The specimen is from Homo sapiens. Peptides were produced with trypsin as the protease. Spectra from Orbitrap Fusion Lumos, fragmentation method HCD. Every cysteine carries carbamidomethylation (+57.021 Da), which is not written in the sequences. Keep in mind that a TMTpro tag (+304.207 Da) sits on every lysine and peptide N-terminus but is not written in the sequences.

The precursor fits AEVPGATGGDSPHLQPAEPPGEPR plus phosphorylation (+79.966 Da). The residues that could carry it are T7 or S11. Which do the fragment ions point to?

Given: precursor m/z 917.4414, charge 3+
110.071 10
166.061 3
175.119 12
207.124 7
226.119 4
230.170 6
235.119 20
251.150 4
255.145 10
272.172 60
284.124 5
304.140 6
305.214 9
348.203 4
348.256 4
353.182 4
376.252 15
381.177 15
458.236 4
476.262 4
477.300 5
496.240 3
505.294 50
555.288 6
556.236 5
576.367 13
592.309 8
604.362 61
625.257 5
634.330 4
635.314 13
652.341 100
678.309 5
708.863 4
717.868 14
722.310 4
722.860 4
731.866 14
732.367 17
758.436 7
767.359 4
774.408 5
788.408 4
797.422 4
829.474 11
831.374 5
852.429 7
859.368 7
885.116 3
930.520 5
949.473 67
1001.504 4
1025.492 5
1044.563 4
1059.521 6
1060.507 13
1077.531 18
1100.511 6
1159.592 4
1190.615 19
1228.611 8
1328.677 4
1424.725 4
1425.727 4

Modification at S11 explains b7 at 930.520, b9 at 1044.563 and b10 at 1159.592; modification at T7 does not. The location is S11: AEVPGATGGDS(ph)PHLQPAEPPGEPR.

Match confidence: 0.99
Annotation: 110.071 [imm H] | 175.119 [y1] | 207.124 [int PH-CO] | 226.119 [int QP] | 235.119 [int PH] | 251.150 [int HL] | 255.145 [y2-NH3] | 272.172 [y2] | 284.124 [int PGE] | 305.214 [cleaved tag] | 348.203 [int PHL] | 348.256 [a1] | 376.252 [b1] | 381.177 [int EPPG] | 458.236 [y4] | 476.262 [int PHLQ] | 477.300 [a2] | 505.294 [b2] | 555.288 [y5] | 576.367 [a3] | 604.362 [b3] | 634.330 [y6-H2O] | 635.314 [y6-NH3] | 652.341 [y6] | 731.866 [b13-H3PO4²⁺] | 732.367 [b13-H3PO4²⁺ iso1] | 758.436 [b5] | 788.408 [b14-H3PO4²⁺] | 829.474 [b6] | 852.429 [y8] | 930.520 [b7] | 949.473 [y9] | 1044.563 [b9] | 1059.521 [y10-H2O] | 1060.507 [y10-NH3] | 1077.531 [y10] | 1159.592 [b10] | 1190.615 [y11] | 1228.611 [b11-H3PO4] | 1424.725 [y13] | 1425.727 [y13 iso1]